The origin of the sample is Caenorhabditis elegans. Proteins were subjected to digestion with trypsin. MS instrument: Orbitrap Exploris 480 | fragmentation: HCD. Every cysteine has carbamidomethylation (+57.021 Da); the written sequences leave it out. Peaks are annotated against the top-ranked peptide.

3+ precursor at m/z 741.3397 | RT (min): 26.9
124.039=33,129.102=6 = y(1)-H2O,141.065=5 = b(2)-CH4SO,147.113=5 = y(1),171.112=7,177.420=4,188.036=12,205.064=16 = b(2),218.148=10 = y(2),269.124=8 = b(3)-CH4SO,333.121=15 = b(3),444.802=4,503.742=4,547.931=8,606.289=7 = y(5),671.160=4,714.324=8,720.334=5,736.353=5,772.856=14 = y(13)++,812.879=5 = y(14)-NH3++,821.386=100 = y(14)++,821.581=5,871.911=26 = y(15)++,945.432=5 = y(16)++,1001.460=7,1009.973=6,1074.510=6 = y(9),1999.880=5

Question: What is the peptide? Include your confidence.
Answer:
- GM(+15.99)QFTPPVNCPNKECVEAK (99%)

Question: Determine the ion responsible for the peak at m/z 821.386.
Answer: Ion: y(14)++. m/z: 821.386. Corresponds to the last 14 residues (PPVNCPNKECVEAK), charge 2+.